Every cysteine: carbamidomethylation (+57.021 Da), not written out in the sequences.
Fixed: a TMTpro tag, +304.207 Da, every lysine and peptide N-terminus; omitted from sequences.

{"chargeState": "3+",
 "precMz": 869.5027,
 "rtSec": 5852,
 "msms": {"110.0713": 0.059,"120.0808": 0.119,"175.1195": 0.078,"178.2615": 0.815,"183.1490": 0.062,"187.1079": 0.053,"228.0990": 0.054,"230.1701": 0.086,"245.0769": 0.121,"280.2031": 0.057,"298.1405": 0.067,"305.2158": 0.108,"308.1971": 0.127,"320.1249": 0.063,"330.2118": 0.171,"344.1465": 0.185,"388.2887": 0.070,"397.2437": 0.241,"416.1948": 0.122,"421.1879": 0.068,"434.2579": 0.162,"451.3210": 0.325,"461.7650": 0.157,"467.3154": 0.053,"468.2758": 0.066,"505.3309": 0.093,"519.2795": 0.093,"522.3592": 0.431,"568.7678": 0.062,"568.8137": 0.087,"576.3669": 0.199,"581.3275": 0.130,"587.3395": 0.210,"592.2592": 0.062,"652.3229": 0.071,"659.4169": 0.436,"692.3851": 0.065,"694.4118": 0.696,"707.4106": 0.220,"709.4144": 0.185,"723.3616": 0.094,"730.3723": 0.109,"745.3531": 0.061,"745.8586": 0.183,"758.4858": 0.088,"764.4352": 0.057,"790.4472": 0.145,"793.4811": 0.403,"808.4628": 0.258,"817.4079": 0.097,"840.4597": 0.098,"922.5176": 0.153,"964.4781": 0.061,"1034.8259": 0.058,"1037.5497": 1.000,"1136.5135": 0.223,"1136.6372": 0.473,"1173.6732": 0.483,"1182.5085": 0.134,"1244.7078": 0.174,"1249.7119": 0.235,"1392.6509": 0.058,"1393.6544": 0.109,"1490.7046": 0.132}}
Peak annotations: 110.0713 is immonium H; 120.0808 is immonium F; 245.0769 is internal ED; 305.2158 is tag ion; 330.2118 is y_3++; 344.1465 is internal VED; 416.1948 is internal PGFN; 434.2579 is b_1; 451.3210 is y_1; 505.3309 is y_2-NH3; 522.3592 is y_2; 581.3275 is b_2; 587.3395 is y_8++; 652.3229 is internal PGFNVH; 659.4169 is y_3; 694.4118 is b_3; 758.4858 is y_4; 793.4811 is b_4; 922.5176 is b_5; 1037.5497 is b_6; 1173.6732 is y_8; 1244.7078 is y_9; 1249.7119 is b_8
Peptide candidates:
1. EFLVEDVIIAPGFNVHAK (very high)
PTMs: only the fixed ones | Chemical formula: C110[13C]14H194N24[15N]4O32 | Mass error: +3.7 ppm | Bonds covered: 13 of 17 | Observed mass: 2605.486 Da | Order taken from the database: V7-I8, P11-N14
Probable co-eluting peptide: SLAMTPPLPPLPEASVYDMDR (3+, m/z 868.79): 175.1195 is y_1; 421.1879 is y_3; 576.3669 is b_3; 707.4106 is b_4; 808.4628 is b_5; 1182.5085 is y_10; 1392.6509 is y_12

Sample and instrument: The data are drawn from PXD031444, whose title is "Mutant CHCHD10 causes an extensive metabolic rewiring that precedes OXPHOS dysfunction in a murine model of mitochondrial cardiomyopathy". Organism(s): Mus musculus. The sample: material: heart. Peptides were produced with trypsin as the protease. Spectra were acquired by HCD fragmentation; the instrument was Orbitrap Fusion Lumos.